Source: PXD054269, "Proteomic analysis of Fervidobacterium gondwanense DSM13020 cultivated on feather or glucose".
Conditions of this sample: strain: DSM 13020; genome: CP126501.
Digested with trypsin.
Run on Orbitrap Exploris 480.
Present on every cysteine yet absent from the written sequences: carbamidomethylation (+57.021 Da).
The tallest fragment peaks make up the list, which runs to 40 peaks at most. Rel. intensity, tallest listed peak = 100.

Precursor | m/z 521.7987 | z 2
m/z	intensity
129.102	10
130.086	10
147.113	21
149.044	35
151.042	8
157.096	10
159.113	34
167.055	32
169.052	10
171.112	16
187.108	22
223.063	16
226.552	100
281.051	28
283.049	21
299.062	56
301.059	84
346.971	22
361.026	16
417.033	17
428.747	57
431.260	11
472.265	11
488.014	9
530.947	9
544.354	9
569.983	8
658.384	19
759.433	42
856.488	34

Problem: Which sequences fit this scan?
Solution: VSPTNLNGIK
Conf.: 99%

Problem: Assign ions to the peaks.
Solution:
m/z 129.102: y1-H2O
m/z 130.086: y1-NH3
m/z 147.113: y1
m/z 159.113: a2
m/z 187.108: b2
m/z 428.747: y8^2+
m/z 431.260: y4
m/z 472.265: y9^2+
m/z 658.384: y6
m/z 759.433: y7
m/z 856.488: y8

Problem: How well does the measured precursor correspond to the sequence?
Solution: +0.9 ppm, based on a calculated m/z of 521.7982.

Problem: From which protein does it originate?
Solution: DUF3798 domain-containing protein (SAMN02745226_01201, A0A1M7SS42), residues 320 to 329.

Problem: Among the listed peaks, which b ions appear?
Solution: b2.

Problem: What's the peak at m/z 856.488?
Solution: The identity of the m/z 856.488 peak is y8: the last 8 residues (PTNLNGIK), charge 1+.